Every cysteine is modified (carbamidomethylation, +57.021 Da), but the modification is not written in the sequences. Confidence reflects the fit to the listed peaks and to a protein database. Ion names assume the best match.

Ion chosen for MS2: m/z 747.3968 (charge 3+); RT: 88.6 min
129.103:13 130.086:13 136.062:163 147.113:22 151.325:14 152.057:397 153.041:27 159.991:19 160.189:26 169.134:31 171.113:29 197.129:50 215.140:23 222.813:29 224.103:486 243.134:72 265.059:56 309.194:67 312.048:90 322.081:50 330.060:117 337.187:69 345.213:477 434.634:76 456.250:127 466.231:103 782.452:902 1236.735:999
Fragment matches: {"147.11": "y1 +K", "345.21": "y3 +PT", "1236.74": "y11", "782.45": "y14 2+ +PVM", "265.06": "b2 +S[Phospho]P", "322.08": "b3 +G", "129.10": "y1-H2O", "130.09": "y1-NH3", "456.25": "y4-NH3", "224.10": "b3-H3PO4", "337.19": "b4-H3PO4", "466.23": "b5-H3PO4", "169.13": "int PV-CO", "171.11": "int GL", "197.13": "int PV", "215.14": "int TI", "243.13": "int LE"}
Proposed peptide: S[Phospho]PGLELPVMSHTILLVQPTK, 90%
Mods: phosphorylation on S1; Formula: C98H167N24O31PS; Monoisotopic mass: 2239.1687 Da; Backbone bonds with an ion: 6 of 19; Measured neutral mass: 2239.169 Da; Residues whose order the peaks leave open: S1-P2, L4-L6, P7-M9, S10-Q17, P18-T19

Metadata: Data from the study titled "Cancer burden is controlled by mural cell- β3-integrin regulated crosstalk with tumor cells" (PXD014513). Organism(s): Mus musculus. Sample conditions: extract: TiO2 phosphopeptide enrichment. Digestion enzyme: trypsin. Run on Q Exactive Plus.